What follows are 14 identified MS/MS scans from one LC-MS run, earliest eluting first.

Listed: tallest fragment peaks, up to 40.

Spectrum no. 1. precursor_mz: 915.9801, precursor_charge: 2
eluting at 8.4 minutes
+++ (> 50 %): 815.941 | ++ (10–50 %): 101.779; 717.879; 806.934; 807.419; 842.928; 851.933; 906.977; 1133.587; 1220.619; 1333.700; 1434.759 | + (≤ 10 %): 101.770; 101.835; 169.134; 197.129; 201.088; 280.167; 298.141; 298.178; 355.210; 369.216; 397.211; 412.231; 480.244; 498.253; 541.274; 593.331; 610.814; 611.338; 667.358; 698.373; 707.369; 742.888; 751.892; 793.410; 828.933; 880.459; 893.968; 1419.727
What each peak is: y15²⁺ (815.941), y11 (1220.619), y10 (1133.587), parent-H2O²⁺ (906.977), b15²⁺ (807.419), y13²⁺ (717.879), y13 (1434.759), y12 (1333.700), b16²⁺ (842.928), y15-H2O²⁺ (806.934), y4 (412.231), internal PVT (298.178), b6-H2O (593.331), internal PVT-H2O (280.167), b3 (298.141), internal PV-CO (169.134), b5 (498.253), y11²⁺ (610.814), b13 (1419.727), internal PV (197.129), b5-H2O (480.244), b4 (397.211), b2 (201.088), b6 (611.338), y12²⁺ (667.358), y16²⁺ (880.459), y3 (355.210), y5 (541.274), a4 (369.216), b7 (698.373)
Candidate sequences:
1) AEPVTISPTTRHEGHAK - secure, 99%
PTMs: none
Bond coverage: 12 of 16
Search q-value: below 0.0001
Observed mass: 1829.946 Da

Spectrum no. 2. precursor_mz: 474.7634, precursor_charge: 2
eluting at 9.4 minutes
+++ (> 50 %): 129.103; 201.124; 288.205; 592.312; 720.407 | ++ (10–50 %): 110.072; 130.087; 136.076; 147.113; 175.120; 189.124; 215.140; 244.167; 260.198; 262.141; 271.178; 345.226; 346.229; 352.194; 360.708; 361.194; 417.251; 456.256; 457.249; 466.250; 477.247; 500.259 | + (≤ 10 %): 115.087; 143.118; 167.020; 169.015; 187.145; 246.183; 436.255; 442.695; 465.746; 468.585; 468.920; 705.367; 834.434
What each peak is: y1-H2O (129.103), a2 (201.124), y6 (720.407), y5 (592.312), y1 (147.113), y6²⁺ (360.708), y2 (244.167), y7²⁺ (417.251), y6-NH3²⁺ (352.194), imm(Y) (136.076), parent-NH3²⁺ (466.250), internal KGQY (477.247), y1-NH3 (130.087), b6 (705.367)
Candidate sequences:
1) DIKGQYPK - secure, 99%
PTMs: none
Bond coverage: 5 of 7
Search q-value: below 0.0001
Observed mass: 947.512 Da

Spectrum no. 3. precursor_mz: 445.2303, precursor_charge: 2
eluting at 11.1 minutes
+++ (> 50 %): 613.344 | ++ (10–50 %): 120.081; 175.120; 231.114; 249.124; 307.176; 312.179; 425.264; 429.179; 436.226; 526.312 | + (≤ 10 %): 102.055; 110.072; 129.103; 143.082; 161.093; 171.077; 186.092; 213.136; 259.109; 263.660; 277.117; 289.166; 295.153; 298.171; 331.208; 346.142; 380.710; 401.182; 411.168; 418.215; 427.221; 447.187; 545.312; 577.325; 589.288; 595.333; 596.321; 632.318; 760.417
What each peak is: y5 (613.344), a2 (249.124), parent-H2O²⁺ (436.226), y2 (312.179), y3 (425.264), y4 (526.312), y1 (175.120), imm(F) (120.081), y5²⁺ (307.176), b2-H2O (259.109), y6 (760.417), y6²⁺ (380.710), y4²⁺ (263.660), b3-H2O (346.142), a1 (102.055), imm(H) (110.072), y5-NH3 (596.321), b2 (277.117), y5-H2O (595.333), y2-NH3 (295.153), y5-H2O²⁺ (298.171), b4-H2O (447.187)
Candidate sequences:
1) EFSTLHR - secure, 99%
PTMs: none
Bond coverage: 6 of 6
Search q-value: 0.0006
Observed mass: 888.446 Da

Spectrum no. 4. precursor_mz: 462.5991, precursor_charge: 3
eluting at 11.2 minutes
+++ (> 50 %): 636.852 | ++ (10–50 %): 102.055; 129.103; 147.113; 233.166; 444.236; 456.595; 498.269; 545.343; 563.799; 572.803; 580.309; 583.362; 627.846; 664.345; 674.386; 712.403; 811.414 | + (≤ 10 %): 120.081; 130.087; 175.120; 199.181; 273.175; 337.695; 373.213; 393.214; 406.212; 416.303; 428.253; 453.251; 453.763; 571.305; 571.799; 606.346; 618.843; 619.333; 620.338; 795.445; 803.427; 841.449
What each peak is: y10²⁺ (636.852), y10-H2O²⁺ (627.846), y9²⁺ (580.309), y1-H2O (129.103), b9²⁺ (563.799), y4 (545.343), y1 (147.113), parent-H2O³⁺ (456.595), b5 (583.362), y5 (674.386), imm(E) (102.055), b6 (712.403), y9-NH3²⁺ (571.799), y9-H2O²⁺ (571.305), y1-NH3 (130.087), b10²⁺ (620.338), b7 (841.449), a2 (199.181), y6 (803.427), y4²⁺ (273.175), y5²⁺ (337.695), y6-H2O²⁺ (393.214), y3 (416.303)
Candidate sequences:
1) ILRAEEEERLK - secure, 99%
PTMs: none
Bond coverage: 8 of 10
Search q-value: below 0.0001
Observed mass: 1384.775 Da

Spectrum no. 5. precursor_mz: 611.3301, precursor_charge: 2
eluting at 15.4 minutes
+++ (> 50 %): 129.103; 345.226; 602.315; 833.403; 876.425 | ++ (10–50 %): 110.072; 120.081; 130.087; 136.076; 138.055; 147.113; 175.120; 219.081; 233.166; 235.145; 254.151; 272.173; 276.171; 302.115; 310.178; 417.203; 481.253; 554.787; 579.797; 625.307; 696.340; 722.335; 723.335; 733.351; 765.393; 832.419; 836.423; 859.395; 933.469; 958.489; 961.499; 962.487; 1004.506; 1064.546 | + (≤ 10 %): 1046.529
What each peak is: y1-H2O (129.103), y7 (833.403), b8 (1004.506), y6 (696.340), y1 (147.113), y8 (961.499), y9²⁺ (554.787), y8²⁺ (481.253), imm(F) (120.081), a2 (233.166), y7²⁺ (417.203), y1-NH3 (130.087), imm(H) (110.072), y5 (625.307)
Candidate sequences:
1) IFKHAFEMAK - secure, 99%
PTMs: none
Bond coverage: 7 of 9
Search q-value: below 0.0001
Observed mass: 1220.646 Da

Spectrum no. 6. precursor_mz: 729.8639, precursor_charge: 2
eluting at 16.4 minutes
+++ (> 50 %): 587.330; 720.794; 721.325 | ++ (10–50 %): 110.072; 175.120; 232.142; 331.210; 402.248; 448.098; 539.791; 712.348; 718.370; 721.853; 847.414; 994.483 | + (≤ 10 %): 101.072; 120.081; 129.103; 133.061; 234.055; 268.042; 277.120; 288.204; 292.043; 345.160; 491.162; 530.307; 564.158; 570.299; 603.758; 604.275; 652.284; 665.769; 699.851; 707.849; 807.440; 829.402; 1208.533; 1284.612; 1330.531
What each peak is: y1 (175.120), y9²⁺ (539.791), imm(H) (110.072), y7 (807.440), b5 (652.284), imm(Q) (101.072), b11 (1284.612), y2 (288.204)
Candidate sequences:
1) HQDRDSLMSTLR - probable, 90%
PTMs: none
Bond coverage: 4 of 11
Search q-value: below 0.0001
Observed mass: 1457.713 Da

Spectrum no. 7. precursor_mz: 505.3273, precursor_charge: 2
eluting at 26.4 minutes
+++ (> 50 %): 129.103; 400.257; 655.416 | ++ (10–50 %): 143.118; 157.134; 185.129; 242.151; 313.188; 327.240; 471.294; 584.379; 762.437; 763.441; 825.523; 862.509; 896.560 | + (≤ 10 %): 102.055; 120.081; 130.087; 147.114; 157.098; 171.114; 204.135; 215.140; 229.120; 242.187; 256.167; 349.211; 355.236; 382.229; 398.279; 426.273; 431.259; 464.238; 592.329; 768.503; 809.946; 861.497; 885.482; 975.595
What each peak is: y1-H2O (129.103), y7 (655.416), y4 (400.257), b3 (242.151), y9 (825.523), a2 (157.134), b2 (185.129), y5 (471.294), y6 (584.379), a4 (327.240), internal GI-CO (143.118), y10 (896.560), internal AGIA (313.188), y2 (204.135), y1 (147.114), y8 (768.503), b4 (355.236), b5 (426.273), internal ALA (256.167), internal GI (171.114), y1-NH3 (130.087)
Candidate sequences:
1) LAGIALAPVGK - secure, 99%
PTMs: none
Bond coverage: 9 of 10
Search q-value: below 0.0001
Observed mass: 1008.640 Da
Probably co-isolated: GVIKVGEEVEIVGIKDTTK, 4+, precursor 504.29. Ions: b2 (157.098), y3 (349.211), b4 (398.279), y4 (464.238), y5 (592.329), y7 (762.437)

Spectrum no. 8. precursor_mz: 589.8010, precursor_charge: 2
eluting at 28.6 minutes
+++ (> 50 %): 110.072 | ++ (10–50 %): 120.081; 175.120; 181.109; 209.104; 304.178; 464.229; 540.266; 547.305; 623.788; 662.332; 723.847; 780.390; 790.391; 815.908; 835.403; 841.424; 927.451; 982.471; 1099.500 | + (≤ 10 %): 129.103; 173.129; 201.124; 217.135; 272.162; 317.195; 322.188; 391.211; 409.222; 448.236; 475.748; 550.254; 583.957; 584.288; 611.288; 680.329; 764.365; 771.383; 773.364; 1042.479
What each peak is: imm(F) (120.081), y7 (835.403), y1 (175.120), y8 (982.471), y9²⁺ (540.266), y6 (764.365)
Candidate sequences:
1) VPFAESMELR - probable, 90%
PTMs: none
Bond coverage: 5 of 9
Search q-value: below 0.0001
Observed mass: 1177.587 Da

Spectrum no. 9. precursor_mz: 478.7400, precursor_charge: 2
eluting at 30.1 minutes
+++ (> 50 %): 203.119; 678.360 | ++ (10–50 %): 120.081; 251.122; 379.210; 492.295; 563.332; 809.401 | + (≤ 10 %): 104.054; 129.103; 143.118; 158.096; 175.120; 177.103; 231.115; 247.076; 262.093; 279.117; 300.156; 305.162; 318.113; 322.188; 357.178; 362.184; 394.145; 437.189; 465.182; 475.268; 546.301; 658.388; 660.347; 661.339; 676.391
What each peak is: y6 (678.360), imm(F) (120.081), a2 (251.122), y5 (563.332), y7 (809.401), y3 (379.210), y4 (492.295), b3 (394.145), y1 (175.120), b2 (279.117), y3-NH3 (362.184), imm(M) (104.054), internal MD (247.076), b4 (465.182), internal MDA (318.113), y6-H2O (660.347), y6-NH3 (661.339), y4-NH3 (475.268), y2-NH3 (305.162), internal DAIG (357.178), y2 (322.188), a4 (437.189), y5-NH3 (546.301), internal DAI (300.156)
Candidate sequences:
1) FMDAIGFR - secure, 99%
PTMs: none
Bond coverage: 7 of 7
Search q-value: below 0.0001
Observed mass: 955.465 Da

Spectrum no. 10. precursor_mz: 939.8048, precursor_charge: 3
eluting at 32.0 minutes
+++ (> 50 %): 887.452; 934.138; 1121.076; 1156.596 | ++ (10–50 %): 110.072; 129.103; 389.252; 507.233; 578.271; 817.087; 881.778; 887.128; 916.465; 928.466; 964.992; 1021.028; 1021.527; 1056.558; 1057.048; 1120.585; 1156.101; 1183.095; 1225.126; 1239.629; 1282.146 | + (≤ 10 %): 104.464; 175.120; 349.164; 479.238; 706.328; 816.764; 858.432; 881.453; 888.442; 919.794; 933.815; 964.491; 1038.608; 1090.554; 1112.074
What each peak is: y20²⁺ 13C (1156.596), parent-NH3³⁺ (934.138), y20²⁺ (1156.101), y19²⁺ (1120.585), y17²⁺ 13C (1021.527), y16²⁺ 13C (964.992), y18²⁺ (1056.558), b6 (578.271), y3 (389.252), b5 (507.233), imm(H) (110.072), y17²⁺ (1021.028), y1 (175.120), y16²⁺ (964.491), a5 (479.238), y19-NH3²⁺ (1112.074), parent-H2O³⁺ (933.815), b7 (706.328), internal PNH (349.164)
Candidate sequences:
1) ASPNHAQALNYVGYTLAEQERDLTR - probable, 90%
PTMs: none
Bond coverage: 7 of 24
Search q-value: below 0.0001
Observed mass: 2816.393 Da

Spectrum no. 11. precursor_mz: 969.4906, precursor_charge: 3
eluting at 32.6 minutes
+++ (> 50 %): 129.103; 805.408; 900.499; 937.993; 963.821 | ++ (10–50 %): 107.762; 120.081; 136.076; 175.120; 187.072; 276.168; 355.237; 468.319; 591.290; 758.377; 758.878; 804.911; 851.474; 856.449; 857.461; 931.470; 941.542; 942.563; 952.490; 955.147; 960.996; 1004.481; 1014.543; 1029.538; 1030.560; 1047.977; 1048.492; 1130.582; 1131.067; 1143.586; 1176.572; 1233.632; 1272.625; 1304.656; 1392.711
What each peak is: y8 (900.499), parent-NH3³⁺ (963.821), y11 (1233.632), imm(Y) (136.076), b11 (1272.625), y1 (175.120), b13²⁺ 13C (758.878), y9 (1029.538), b13²⁺ (758.377), b9 (1014.543), b10 (1143.586), imm(F) (120.081), y5 (591.290), b2 (187.072), b8 (851.474), y12 (1304.656)
Candidate sequences:
1) DAAPVRQLYEEKDSAGFEPLVMGVER - probable, 90%
PTMs: none
Bond coverage: 12 of 25
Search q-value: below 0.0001
Observed mass: 2905.450 Da

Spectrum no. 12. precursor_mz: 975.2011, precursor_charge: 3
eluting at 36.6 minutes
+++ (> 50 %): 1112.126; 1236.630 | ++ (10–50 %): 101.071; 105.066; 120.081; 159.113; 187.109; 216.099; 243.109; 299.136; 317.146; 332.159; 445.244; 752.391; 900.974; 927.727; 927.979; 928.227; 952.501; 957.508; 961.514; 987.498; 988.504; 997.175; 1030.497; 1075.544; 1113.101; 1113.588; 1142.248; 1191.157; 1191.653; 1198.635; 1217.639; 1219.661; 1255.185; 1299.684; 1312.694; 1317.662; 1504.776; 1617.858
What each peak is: y21²⁺ (1112.126), internal GGT (216.099), y24²⁺ (1219.661), y23²⁺ 13C (1191.653), a2 (159.113), y18²⁺ (957.508), y26²⁺ (1312.694), b2 (187.109), y17²⁺ (900.974), y25²⁺ (1255.185), y23²⁺ (1191.157), b16²⁺ (752.391)
Candidate sequences:
1) SVLDAGGTPVLLGGEHTVTYGALAALRER - probable, 90%
PTMs: none
Bond coverage: 9 of 28
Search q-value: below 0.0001
Observed mass: 2922.581 Da

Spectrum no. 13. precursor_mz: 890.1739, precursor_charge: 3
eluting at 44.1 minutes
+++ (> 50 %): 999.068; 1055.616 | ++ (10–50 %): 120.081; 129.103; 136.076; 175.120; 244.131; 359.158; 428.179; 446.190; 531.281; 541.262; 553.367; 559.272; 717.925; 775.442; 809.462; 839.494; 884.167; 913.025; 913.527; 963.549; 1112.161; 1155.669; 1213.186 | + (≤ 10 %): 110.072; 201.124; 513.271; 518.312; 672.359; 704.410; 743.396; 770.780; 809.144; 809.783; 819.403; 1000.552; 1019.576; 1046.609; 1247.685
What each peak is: y19²⁺ (1055.616), y18²⁺ (999.068), y17²⁺ (963.549), y10²⁺ (553.367), y16²⁺ 13C (913.527), b6-H2O (541.262), y16²⁺ (913.025), b5 (446.190), y20²⁺ (1112.161), y22²⁺ (1213.186), y13²⁺ (717.925), y15²⁺ (839.494), y21²⁺ (1155.669), b6 (559.272), b4 (359.158), y14²⁺ (775.442), y1 (175.120), a6 (531.281), imm(F) (120.081), parent-H2O³⁺ (884.167), b5-H2O (428.179), b3 (244.131), b24²⁺ (1247.685), internal SI (201.124), y19-H2O²⁺ (1046.609), b7 (672.359), b8 (743.396)
Candidate sequences:
1) SGVDSIIATFKDEAEPPRLLAIGLR - probable, 90%
PTMs: none
Bond coverage: 12 of 24
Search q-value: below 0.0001
Observed mass: 2667.500 Da

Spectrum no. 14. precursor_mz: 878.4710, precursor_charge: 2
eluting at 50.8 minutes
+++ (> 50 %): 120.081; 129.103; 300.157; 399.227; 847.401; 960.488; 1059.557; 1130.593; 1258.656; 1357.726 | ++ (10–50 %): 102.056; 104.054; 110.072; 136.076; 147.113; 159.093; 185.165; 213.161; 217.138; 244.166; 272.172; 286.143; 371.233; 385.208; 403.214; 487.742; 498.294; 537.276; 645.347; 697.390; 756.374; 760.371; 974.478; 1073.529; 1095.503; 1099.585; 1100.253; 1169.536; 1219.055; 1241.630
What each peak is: y8 (960.488), y11 (1258.656), y10 (1130.593), y9 (1059.557), y7 (847.401), b3 (300.157), b4 (399.227), y12 (1357.726), a4 (371.233), y5 (645.347), internal ADVV (385.208), internal VI-CO (185.165), y2 (272.172), y6 (760.371), internal VI (213.161), internal ADV (286.143), y3 (403.214), b7 (697.390), b5 (498.294), y11-NH3 (1241.630), imm(E) (102.056), imm(M) (104.054)
Candidate sequences:
1) IADVVQAVISDIEMPR - secure, 99%
PTMs: none
Bond coverage: 11 of 15
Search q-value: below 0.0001
Observed mass: 1754.927 Da

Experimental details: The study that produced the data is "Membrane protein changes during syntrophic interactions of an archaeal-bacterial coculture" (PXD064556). Organisms in this study: Nitratidesulfovibrio vulgaris str. Hildenborough and Methanococcus maripaludis S2. Sample details: material: whole cells; medium: CCMA medium, anaerobic, 37 °C; time: stationary phase. Cleaved with trypsin. Mass spectrometer Orbitrap Exploris 480, fragmentation HCD.